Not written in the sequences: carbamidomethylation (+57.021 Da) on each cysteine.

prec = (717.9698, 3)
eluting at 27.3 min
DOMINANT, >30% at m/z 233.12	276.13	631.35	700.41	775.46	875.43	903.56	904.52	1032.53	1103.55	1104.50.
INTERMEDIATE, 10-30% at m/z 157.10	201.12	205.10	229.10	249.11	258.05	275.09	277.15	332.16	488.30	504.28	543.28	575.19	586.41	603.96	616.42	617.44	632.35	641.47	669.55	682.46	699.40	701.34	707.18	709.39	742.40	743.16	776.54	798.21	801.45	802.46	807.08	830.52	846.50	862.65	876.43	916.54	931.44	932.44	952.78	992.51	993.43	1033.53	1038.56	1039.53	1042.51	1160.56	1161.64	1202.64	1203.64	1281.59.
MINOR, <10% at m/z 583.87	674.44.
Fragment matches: y2 at 276.13; y4 at 488.30; y5 at 616.42; y8 at 875.43; y9 at 1038.56; y10++ at 583.87; y11 at 1281.59; y11++ at 641.47; y12++ at 707.18; y13++ at 742.40; y14++ at 807.08; y16++ at 952.78; b2 at 249.11; y1-H2O at 157.10; y7-NH3 at 801.45; y7-NH3 isotope at 802.46; y8 isotope at 876.43; y9 isotope at 1039.53
Leading candidate: M(ox)TYQEAMDQYGSDKPDTR - highly likely, 95%; or MTYQEAM(ox)DQYGSDKPDTR - less likely, 5%
These differ only in where the modification sits.
Elemental formula: C88H134N24O35S2; Calculated monoisotopic mass: 2150.8885 Da; Precursor error: -0.4 ppm; Share of listed intensity explained: 24%; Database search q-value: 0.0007; Precursor neutral mass: 2150.888 Da; Residues the ladder does not order: M1-T2, Y3-Q4, G11-D13, P15-D16, T17-R18

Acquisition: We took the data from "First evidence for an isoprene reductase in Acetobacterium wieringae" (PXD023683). The sample: organism: enrichment culture (Acetobacterium wieringae and Comamonas sp.); material: cells; medium: H2/bicarbonate minimal medium; treatment: isoprene; time: 10 days. Digested with trypsin. Mass spectrometer: Orbitrap Fusion Lumos. Fragmentation method: HCD. Fragments were measured at unit resolution, so match them within 0.5 m/z.